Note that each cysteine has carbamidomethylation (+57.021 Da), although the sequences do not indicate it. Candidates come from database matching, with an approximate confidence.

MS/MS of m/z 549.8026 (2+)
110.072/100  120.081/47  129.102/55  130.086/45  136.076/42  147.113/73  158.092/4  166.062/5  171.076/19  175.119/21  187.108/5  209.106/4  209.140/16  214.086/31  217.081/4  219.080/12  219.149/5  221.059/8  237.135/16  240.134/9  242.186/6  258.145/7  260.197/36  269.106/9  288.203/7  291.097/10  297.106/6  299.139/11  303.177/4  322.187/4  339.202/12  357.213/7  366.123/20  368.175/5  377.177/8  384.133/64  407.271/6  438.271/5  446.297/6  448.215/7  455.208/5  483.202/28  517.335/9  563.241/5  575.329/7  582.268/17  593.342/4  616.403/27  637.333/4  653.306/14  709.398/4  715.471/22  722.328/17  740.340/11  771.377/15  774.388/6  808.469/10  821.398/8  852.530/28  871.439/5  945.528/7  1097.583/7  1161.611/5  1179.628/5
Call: DMHVVASVLK
Estimated probability: 0.99
Precursor error: +0.3 ppm
Backbone bonds with an ion: 8 of 9
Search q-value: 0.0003
Observed mass: 1097.591 Da
Order not fixed by the main ion series: D1-M2
Interpreted peaks:
ion	m/z
immonium H	110.072
y1-H2O	129.102
y1-NH3	130.086
y1	147.113
internal SV	187.108
internal HV-CO	209.140
a2	219.080
internal HV	237.135
internal VAS-H2O	240.134
y2-H2O	242.186
internal VAS	258.145
y2	260.197
internal MH	269.106
internal VVAS	357.213
b3-H2O	366.123
internal MHV	368.175
b3	384.133
y4	446.297
a4	455.208
b4	483.202
y5	517.335
b5	582.268
y6	616.403
b6	653.306
y7	715.471
b7-H2O	722.328
b7	740.340
b8-H2O	821.398
y8	852.530

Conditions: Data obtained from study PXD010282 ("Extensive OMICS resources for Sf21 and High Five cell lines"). Species listed for the study: Spodoptera frugiperda and Trichoplusia ni. Enzyme used for proteolysis: trypsin. Processing: isotope clusters collapsed and converted to charge 1; other peaks left as measured.